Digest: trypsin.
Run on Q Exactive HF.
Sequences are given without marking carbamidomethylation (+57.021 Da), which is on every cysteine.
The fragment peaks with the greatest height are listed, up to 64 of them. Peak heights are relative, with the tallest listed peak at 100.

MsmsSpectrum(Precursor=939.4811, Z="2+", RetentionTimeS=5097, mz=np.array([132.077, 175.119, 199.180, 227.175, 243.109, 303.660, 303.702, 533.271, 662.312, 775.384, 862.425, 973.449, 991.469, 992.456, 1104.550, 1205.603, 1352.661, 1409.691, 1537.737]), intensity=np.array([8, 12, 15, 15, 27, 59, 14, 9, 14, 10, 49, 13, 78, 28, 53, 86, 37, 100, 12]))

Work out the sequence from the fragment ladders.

Precursor (2+) at m/z 939.4811: neutral mass 1876.948 Da.

The y ions, taken from the C-terminus, build up from water plus a proton (19.018):
y1 175.119: +156.101 = R
y? 533.271: +358.152 = an unread stretch
y? 662.312: +129.041 = E
y? 775.384: +113.072 = L/I
y? 862.425: +87.041 = S
y? 991.469: +129.044 = E
y? 1104.550: +113.081 = L/I
y? 1205.603: +101.053 = T
y? 1352.661: +147.058 = F
y? 1409.691: +57.030 = G
y? 1537.737: +128.046 = Q
From the last y ion up to MH+: 340.22 = an unread stretch

Partial sequence: [340.22 Da]QGFTLESLE[358.152 Da]R. Mass does not tell L from I, so L stands for either.

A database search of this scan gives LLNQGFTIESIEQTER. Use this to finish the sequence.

The gap of 340.22 is LLN, calculated 340.211.
The gap of 358.152 is QTE, calculated 358.149.
Calculated mass 1876.953 Da; observed 1876.948 Da.

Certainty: high
Identified fragments: {"175.119": "y1", "533.271": "y4", "662.312": "y5", "775.384": "y6", "862.425": "y7", "991.469": "y8", "1104.550": "y9", "1205.603": "y10", "1352.661": "y11", "1409.691": "y12", "1537.737": "y13", "227.175": "b2", "973.449": "y8-H2O", "199.180": "a2", "243.109": "internal NQ"}